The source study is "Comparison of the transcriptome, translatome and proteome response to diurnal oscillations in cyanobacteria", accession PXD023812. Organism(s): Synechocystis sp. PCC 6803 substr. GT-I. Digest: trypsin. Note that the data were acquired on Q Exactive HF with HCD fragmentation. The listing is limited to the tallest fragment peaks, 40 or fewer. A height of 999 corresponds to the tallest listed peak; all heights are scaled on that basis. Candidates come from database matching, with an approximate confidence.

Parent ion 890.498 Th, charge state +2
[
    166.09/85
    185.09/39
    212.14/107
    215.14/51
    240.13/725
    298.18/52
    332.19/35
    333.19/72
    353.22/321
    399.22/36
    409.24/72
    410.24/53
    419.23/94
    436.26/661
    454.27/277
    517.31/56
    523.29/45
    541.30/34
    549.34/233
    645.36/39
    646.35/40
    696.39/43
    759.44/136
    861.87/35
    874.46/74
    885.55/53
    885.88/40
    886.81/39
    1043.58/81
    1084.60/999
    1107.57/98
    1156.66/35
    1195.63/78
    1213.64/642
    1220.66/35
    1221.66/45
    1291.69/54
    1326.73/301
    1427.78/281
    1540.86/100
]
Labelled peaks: 333.19 y3 +ASR | 517.31 y5 +AI | 646.35 y6 +E | 759.44 y7 +L | 874.46 y8 +D | 1084.60 y10 +PI | 1213.64 y11 +E | 1326.73 y12 +I | 1427.78 y13 +T | 1540.86 y14 +L | 240.13 b2 +[Delta:H(2)C(2)]-VN | 353.22 b3 +L | 454.27 b4 +T | 696.39 b6 +IE | 1195.63 y11-H2O | 436.26 b4-H2O | 549.34 b5-H2O | 212.14 a2 | 215.14 int. LT
Top candidate: [Delta:H(2)C(2)]-VNLTIEPIDLEAIASR (fairly high, 90%)
Mods: an acetaldehyde adduct on the N-terminus | Matched intensity: 83% | Backbone bonds with an ion: 10 of 15 | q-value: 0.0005 | Species: Synechocystis sp. | Precursor neutral mass: 1778.981 Da